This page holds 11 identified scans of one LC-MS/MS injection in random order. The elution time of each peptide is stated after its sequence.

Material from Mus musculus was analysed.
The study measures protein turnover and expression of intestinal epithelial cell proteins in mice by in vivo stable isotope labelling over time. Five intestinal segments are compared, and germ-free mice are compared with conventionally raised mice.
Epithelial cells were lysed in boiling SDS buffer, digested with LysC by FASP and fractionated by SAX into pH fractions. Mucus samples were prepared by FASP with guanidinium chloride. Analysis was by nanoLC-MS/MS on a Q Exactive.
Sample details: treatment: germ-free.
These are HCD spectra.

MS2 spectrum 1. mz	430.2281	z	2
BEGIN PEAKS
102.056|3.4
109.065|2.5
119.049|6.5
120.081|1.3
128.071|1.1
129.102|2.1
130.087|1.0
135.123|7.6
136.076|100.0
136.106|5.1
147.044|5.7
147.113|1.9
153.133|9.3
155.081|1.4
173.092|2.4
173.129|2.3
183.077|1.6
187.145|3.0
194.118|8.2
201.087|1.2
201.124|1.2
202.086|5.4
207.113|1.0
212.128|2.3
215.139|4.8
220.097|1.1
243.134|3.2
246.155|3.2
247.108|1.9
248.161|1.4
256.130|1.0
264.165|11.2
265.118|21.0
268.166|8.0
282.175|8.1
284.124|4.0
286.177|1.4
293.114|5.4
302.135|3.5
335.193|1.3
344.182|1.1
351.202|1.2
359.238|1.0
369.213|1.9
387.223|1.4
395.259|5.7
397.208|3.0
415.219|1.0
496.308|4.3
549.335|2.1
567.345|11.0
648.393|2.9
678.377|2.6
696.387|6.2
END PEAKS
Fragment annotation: 102.056 imm(E) | 135.123 y1-H2O | 136.076 imm(Y) | 136.106 y1-NH3 | 153.133 y1 | 155.081 int. AT-H2O | 173.092 int. AT | 183.077 int. EA-H2O | 187.145 int. TL-CO | 201.087 int. EA | 215.139 int. TL | 243.134 int. LE | 264.165 y2-H2O | 265.118 a2 | 268.166 int. ATL-H2O | 282.175 y2 | 284.124 int. EAT-H2O | 286.177 int. ATL | 293.114 b2 | 302.135 int. EAT | 344.182 int. TLE | 395.259 y3 | 415.219 int. EATL | 496.308 y4 | 549.335 y5-H2O | 567.345 y5 | 678.377 y6-H2O | 696.387 y6
Ranking:
1. YEATLEK[+6.0201], 99%
Eluted at 16.7 min

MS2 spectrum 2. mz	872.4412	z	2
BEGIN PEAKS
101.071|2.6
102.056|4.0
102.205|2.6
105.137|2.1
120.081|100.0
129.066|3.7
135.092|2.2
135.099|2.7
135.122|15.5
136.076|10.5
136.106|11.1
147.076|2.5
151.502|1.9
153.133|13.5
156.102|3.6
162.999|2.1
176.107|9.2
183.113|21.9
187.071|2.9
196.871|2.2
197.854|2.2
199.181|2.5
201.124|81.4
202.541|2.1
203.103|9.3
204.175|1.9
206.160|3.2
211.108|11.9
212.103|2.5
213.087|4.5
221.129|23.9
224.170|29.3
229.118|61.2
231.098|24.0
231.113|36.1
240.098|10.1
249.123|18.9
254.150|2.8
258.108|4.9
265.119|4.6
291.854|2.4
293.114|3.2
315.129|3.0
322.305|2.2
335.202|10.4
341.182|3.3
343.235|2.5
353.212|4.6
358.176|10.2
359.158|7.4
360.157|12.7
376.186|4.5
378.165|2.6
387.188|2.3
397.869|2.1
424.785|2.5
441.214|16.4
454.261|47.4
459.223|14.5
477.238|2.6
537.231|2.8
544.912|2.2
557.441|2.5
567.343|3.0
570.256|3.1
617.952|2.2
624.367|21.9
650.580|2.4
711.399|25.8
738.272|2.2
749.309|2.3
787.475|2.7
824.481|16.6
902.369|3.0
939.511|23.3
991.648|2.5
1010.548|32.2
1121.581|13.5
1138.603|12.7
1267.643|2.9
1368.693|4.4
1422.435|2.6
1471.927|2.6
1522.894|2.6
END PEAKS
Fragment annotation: 101.071 imm(Q) | 102.056 a1 | 120.081 imm(F) | 135.122 y1-H2O | 136.106 y1-NH3 | 153.133 y1 | 187.071 int. AD | 201.124 a2 | 203.103 int. TE-CO | 206.160 y2-H2O | 211.108 b2-H2O | 213.087 int. TE-H2O | 221.129 int. FT-CO | 224.170 y2 | 229.118 b2 | 231.098 int. TE | 231.113 int. FT-H2O | 240.098 int. EQ-H2O | 249.123 int. FT | 258.108 int. EQ | 315.129 int. QAD | 335.202 y3-H2O | 353.212 y3 | 358.176 b3-H2O | 359.158 int. TEQ | 360.157 int. FTE-H2O | 376.186 b3 | 378.165 int. FTE | 387.188 int. ADLS | 454.261 y4 | 459.223 b4-H2O | 477.238 b4 | 567.343 y5 | 624.367 y6 | 711.399 y7 | 824.481 y8 | 939.511 y9 | 1010.548 y10 | 1121.581 y11-NH3 | 1138.603 y11 | 1267.643 y12 | 1368.693 y13
Ranking:
1. EVFTEQADLSGITEAK[+6.0201], 99%
Eluted at 48.5 min

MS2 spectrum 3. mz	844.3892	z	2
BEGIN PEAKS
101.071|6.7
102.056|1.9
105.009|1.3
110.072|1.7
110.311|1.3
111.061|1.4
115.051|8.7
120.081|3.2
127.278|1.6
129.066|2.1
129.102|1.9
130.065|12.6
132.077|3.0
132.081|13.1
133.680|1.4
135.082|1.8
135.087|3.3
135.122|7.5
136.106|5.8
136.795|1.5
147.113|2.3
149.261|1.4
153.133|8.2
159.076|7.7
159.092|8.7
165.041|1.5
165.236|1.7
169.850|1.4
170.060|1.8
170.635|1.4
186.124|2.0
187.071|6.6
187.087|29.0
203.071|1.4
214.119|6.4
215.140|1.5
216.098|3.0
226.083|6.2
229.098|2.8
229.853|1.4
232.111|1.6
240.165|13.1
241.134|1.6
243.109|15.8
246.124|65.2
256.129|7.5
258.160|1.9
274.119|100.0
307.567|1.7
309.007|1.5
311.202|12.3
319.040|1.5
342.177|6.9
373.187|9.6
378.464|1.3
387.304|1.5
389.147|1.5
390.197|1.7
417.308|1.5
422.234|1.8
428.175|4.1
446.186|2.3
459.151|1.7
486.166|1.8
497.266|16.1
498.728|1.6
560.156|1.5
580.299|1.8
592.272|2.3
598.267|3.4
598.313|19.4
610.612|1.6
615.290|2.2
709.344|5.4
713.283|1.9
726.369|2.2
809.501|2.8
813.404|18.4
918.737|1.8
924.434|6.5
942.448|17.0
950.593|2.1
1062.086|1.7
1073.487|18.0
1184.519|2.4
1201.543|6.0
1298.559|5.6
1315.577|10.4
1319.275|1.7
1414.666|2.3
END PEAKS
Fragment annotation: 101.071 imm(Q) | 102.056 imm(E) | 135.122 y1-H2O | 136.106 y1-NH3 | 153.133 y1 | 159.076 int. TG | 159.092 imm(W) | 186.124 int. VN-CO | 187.071 int. GE | 214.119 int. VN | 216.098 int. SQ | 240.165 y2 | 243.109 int. NQ | 246.124 a2 | 274.119 b2 | 311.202 y3 | 342.177 int. VNQ | 373.187 b3 | 389.147 int. QME | 422.234 y4-H2O | 446.186 int. ESQT | 497.266 y5 | 580.299 y6-H2O | 592.272 y11-H2O^2+ | 598.267 b5-NH3 | 598.313 y6 | 615.290 b5 | 709.344 y7-NH3 | 726.369 y7 | 813.404 y8 | 924.434 y9-H2O | 942.448 y9 | 1073.487 y10 | 1184.519 y11-NH3 | 1201.543 y11 | 1298.559 y12-NH3 | 1315.577 y12 | 1414.666 y13
Ranking:
1. SWVNQMESQTGEASK[+6.0201], 99%
Eluted at 41.6 min

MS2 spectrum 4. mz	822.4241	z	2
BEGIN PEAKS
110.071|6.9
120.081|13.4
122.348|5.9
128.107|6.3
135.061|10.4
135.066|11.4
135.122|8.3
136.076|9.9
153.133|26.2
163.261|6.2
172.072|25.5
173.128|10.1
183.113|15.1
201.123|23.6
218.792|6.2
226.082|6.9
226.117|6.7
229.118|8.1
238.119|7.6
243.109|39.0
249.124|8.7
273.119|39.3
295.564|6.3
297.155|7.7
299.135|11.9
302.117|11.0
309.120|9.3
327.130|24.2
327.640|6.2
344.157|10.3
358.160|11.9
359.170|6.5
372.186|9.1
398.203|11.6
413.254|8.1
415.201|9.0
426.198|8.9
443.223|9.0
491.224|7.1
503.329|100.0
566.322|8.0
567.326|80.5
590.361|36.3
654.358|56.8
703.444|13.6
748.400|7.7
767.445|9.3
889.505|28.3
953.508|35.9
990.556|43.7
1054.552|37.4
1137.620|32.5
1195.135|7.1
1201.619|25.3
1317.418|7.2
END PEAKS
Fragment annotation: 120.081 imm(F) | 135.122 y1-H2O | 153.133 y1 | 173.128 a2 | 183.113 b2-H2O | 201.123 b2 | 243.109 int. NGA | 273.119 int. TNG | 297.155 b3-H2O | 302.117 int. PGM[+15.9949] | 344.157 int. TNGA | 372.186 b4 | 413.254 y3 | 415.201 int. PGM[+15.9949]I | 426.198 b5-NH3 | 443.223 b5 | 503.329 y5-CH4SO | 567.326 y5 | 590.361 y6-CH4SO | 654.358 y6 | 703.444 y7-CH4SO | 767.445 y7 | 889.505 y9-CH4SO | 953.508 y9 | 990.556 y10-CH4SO | 1054.552 y10 | 1137.620 y11-CH4SO | 1201.619 y11
Ranking:
1. VTNGAFTGEISPGM[+15.9949]IK[+6.0201], 90%
2. VTNGAFTGEISP[+15.9949]GMIK[+6.0201], 10%
The fragments leave the site open.
Eluted at 41.9 min

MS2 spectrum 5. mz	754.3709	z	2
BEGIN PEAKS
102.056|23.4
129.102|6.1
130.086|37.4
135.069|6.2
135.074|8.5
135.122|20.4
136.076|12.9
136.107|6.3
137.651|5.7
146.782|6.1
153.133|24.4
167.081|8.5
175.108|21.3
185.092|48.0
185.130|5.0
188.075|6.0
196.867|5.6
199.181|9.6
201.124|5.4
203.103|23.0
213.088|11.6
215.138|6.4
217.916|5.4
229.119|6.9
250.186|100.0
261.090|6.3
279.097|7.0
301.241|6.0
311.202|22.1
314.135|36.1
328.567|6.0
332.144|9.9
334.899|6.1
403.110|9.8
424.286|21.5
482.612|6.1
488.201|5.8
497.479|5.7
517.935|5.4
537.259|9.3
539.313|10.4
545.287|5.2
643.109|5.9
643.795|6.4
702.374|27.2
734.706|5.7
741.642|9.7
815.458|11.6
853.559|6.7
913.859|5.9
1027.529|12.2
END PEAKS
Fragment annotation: 102.056 imm(E) | 135.122 y1-H2O | 136.076 imm(Y) | 136.107 y1-NH3 | 153.133 y1 | 175.108 a2 | 185.092 b2-H2O | 201.124 int. DL-CO | 203.103 b2 | 215.138 int. TI | 229.119 int. DL | 261.090 int. EM | 279.097 int. YD | 311.202 y3 | 314.135 b3-H2O | 332.144 b3 | 424.286 y4 | 539.313 y5 | 702.374 y6 | 815.458 y7 | 1027.529 y9-H2O
Ranking:
1. TTEMETIYDLGTK[+6.0201], 99%
Eluted at 50.8 min

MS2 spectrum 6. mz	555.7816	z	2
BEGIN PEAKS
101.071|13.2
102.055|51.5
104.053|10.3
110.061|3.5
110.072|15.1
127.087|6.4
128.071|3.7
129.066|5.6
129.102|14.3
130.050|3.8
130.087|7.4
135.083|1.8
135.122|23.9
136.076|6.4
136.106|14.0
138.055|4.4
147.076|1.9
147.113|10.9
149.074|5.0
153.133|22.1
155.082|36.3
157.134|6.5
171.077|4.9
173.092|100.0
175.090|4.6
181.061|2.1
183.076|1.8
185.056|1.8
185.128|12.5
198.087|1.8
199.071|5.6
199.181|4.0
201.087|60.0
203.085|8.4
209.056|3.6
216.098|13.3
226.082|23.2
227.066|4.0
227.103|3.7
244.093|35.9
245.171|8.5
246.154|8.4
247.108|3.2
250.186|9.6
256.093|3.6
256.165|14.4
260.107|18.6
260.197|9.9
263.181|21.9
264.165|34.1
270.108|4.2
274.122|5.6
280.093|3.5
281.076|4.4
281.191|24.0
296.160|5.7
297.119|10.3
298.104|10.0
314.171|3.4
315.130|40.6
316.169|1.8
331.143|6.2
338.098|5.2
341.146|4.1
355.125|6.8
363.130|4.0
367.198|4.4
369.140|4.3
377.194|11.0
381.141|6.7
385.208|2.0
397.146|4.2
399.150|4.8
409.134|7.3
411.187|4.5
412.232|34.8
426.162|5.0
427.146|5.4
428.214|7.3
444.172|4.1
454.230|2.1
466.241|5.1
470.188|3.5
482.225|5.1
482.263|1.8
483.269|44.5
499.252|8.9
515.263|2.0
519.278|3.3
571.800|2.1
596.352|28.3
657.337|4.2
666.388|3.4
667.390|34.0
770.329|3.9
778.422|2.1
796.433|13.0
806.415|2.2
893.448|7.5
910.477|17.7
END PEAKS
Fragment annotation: 101.071 imm(Q) | 102.055 imm(E) | 104.053 imm(M) | 135.122 y1-H2O | 136.106 y1-NH3 | 153.133 y1 | 157.134 int. AL-CO | 173.092 a2 | 175.090 int. AM-CO | 183.076 b2-H2O | 185.128 int. AL | 201.087 b2 | 203.085 int. AM | 216.098 int. EN-CO | 226.082 int. EN-H2O | 244.093 int. EN | 256.165 int. ALA | 260.107 int. MQ | 263.181 y2-H2O | 264.165 y2-NH3 | 281.191 y2 | 296.160 int. EAL-H2O | 297.119 b3-H2O | 298.104 b3-NH3 | 314.171 int. EAL | 315.130 b3 | 316.169 int. LAM | 331.143 int. AMQ | 385.208 int. EALA | 412.232 y3 | 426.162 b4-H2O | 427.146 b4-NH3 | 428.214 int. NEAL | 444.172 b4 | 466.241 y4-NH3 | 483.269 y4 | 596.352 y5 | 667.390 y6 | 778.422 y7-H2O | 796.433 y7 | 893.448 y8-NH3 | 910.477 y8
Ranking:
1. AENEALAMQK[+6.0201], 99%
Eluted at 19.7 min

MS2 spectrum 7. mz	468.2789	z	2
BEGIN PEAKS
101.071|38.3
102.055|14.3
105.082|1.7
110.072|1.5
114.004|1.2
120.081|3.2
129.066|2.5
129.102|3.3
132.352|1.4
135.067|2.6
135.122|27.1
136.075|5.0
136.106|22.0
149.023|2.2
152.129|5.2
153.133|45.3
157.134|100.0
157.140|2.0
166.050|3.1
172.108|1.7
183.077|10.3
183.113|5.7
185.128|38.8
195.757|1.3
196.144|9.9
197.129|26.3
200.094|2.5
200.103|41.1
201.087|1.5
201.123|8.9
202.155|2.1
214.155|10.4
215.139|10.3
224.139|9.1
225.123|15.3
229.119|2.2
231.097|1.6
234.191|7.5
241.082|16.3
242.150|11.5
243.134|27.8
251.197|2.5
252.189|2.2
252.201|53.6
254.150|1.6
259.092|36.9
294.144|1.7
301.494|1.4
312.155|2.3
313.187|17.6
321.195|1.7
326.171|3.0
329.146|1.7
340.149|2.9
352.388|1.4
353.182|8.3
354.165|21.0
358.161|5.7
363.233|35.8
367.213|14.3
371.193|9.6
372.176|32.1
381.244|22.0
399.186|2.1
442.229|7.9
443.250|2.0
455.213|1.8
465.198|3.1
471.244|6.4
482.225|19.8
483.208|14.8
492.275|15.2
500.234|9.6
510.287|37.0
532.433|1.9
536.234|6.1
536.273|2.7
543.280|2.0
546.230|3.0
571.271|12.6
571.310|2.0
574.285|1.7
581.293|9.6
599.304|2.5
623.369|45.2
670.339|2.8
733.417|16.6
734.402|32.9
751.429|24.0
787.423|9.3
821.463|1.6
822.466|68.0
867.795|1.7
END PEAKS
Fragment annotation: 101.071 imm(Q) | 102.055 imm(E) | 135.122 y1-H2O | 136.106 y1-NH3 | 153.133 y1 | 157.134 a2 | 172.108 int. AQ-CO | 185.128 b2 | 200.103 int. AQ | 201.123 int. EV-CO | 214.155 int. QL-CO | 215.139 int. LE-CO | 225.123 int. LE-H2O | 229.119 int. EV | 231.097 int. EE-CO | 234.191 y2-H2O | 241.082 int. EE-H2O | 242.150 int. QL | 243.134 int. LE | 252.201 y2 | 259.092 int. EE | 313.187 b3 | 340.149 int. EEV-H2O | 353.182 int. QLE-H2O | 354.165 int. LEE-H2O | 358.161 int. EEV | 363.233 y3-H2O | 367.213 y6-H2O^2+ | 371.193 int. QLE | 372.176 int. LEE | 381.244 y3 | 442.229 int. AQLE | 471.244 int. LEEV | 492.275 y4-H2O | 500.234 int. QLEE | 510.287 y4 | 623.369 y5 | 733.417 y6-H2O | 734.402 y6-NH3 | 751.429 y6 | 822.466 y7
Ranking:
1. IAQLEEVK[+6.0201], 99%
Eluted at 24.8 min

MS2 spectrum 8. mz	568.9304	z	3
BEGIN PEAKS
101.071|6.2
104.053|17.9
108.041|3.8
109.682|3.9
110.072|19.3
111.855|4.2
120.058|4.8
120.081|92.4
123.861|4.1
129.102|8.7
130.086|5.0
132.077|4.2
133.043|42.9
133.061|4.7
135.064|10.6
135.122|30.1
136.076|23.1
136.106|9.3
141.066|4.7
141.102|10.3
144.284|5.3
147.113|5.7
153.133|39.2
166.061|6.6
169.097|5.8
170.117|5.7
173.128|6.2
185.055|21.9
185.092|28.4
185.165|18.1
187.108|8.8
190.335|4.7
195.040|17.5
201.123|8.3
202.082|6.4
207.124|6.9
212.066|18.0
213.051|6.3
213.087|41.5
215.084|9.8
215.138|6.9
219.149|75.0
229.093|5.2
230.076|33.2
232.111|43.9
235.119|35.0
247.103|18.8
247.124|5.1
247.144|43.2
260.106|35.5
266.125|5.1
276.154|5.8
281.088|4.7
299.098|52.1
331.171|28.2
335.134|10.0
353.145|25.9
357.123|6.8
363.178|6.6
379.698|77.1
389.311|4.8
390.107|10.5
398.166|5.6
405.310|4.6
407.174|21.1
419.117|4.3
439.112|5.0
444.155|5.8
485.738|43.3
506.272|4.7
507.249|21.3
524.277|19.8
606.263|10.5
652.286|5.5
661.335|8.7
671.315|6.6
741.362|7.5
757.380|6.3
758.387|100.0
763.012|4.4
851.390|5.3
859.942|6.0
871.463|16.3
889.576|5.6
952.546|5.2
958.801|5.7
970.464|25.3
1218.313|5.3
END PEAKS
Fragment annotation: 101.071 imm(Q) | 110.072 imm(H) | 120.081 imm(F) | 133.043 imm(C(cam)) | 135.122 y1-H2O | 136.106 y1-NH3 | 153.133 y1 | 202.082 a2 | 212.066 b2-H2O | 213.051 b2-NH3 | 230.076 b2 | 331.171 y5^2+ | 363.178 int. PHQ | 379.698 y6^2+ | 390.107 b3 | 407.174 int. C[+57.0215]VF | 485.738 y8^2+ | 507.249 y4-NH3 | 524.277 y4 | 606.263 int. PHQNE | 661.335 y5 | 741.362 y6-NH3 | 758.387 y6 | 970.464 y8
Ranking:
1. DNC[+57.0215]VFVPDPHQNEK[+6.0201], 99%
Eluted at 28.7 min

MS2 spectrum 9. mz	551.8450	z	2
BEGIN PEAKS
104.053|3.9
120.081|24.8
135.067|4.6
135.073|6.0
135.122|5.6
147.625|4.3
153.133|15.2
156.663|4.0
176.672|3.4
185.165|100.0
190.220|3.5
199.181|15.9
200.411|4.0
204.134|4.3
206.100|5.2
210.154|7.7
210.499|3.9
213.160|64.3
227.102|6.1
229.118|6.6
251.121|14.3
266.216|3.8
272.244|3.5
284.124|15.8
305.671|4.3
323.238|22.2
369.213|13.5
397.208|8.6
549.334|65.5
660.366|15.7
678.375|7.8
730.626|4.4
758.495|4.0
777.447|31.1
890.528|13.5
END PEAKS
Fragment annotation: 135.122 y1-H2O | 153.133 y1 | 185.165 a2 | 213.160 b2 | 227.102 int. EP | 229.118 int. VE | 266.216 y2 | 284.124 int. PEG | 323.238 y3 | 397.208 int. PEGI | 549.334 y5 | 660.366 y6-H2O | 678.375 y6 | 777.447 y7 | 890.528 y8
Ranking:
1. VLIVEPEGIK[+6.0201], 99%
Eluted at 41.2 min

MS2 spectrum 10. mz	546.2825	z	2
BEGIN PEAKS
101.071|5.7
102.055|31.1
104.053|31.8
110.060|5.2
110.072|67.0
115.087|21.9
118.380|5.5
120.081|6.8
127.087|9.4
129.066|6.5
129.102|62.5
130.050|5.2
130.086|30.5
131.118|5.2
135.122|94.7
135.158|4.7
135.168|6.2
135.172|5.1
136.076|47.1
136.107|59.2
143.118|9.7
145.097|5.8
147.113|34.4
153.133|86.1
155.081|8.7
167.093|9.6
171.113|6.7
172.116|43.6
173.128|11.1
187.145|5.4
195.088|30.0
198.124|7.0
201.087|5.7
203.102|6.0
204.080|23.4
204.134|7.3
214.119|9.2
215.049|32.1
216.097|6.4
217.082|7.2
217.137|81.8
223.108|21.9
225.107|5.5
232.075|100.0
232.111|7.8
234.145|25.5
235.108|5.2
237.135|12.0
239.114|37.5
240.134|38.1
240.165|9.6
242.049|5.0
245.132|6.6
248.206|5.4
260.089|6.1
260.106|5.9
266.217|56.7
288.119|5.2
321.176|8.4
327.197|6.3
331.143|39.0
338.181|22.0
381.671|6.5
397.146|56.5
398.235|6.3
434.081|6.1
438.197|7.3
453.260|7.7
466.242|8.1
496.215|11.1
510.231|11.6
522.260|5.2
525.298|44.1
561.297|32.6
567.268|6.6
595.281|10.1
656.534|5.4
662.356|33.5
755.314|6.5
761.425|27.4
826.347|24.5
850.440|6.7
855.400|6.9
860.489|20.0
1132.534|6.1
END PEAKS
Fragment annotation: 110.072 imm(H) | 135.122 y1-H2O | 136.107 y1-NH3 | 153.133 y1 | 204.080 a2 | 232.075 b2 | 248.206 y2-H2O | 260.089 int. GSD | 266.217 y2 | 331.143 b3 | 397.146 int. HGSD | 525.298 y5 | 567.268 b5 | 662.356 y6 | 761.425 y7 | 826.347 b8 | 860.489 y8
Ranking:
1. AC[+57.0215]VVHGSDLK[+6.0201], 99%
Eluted at 13.1 min

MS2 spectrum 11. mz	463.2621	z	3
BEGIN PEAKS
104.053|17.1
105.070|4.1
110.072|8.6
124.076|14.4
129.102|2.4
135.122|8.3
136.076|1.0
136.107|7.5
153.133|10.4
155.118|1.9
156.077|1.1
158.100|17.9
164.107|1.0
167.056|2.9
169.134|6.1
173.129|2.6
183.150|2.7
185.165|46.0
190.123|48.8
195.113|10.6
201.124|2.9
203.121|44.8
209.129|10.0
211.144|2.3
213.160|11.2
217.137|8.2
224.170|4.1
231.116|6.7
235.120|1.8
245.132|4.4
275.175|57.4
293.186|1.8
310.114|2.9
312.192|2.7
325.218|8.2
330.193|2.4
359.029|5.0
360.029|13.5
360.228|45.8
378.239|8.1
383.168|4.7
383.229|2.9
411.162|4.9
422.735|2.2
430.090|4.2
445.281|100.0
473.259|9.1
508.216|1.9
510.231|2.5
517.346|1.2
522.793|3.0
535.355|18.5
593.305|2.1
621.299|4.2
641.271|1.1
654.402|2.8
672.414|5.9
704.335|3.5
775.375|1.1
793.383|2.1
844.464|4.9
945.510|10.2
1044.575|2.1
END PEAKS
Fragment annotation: 104.053 imm(M) | 110.072 imm(H) | 135.122 y1-H2O | 136.107 y1-NH3 | 153.133 y1 | 185.165 a2 | 211.144 y4-NH3^2+ | 213.160 b2 | 224.170 y2 | 310.114 int. GDH | 312.192 int. PIT | 325.218 y3 | 383.229 int. PITA | 411.162 int. TGDH | 422.735 y8^2+ | 473.259 y9^2+ | 517.346 y5-H2O | 522.793 y10^2+ | 535.355 y5 | 654.402 y6-H2O | 672.414 y6 | 844.464 y8 | 945.510 y9 | 1044.575 y10
Ranking:
1. VIMVTGDHPITAK[+6.0201], 99%
Eluted at 29.0 min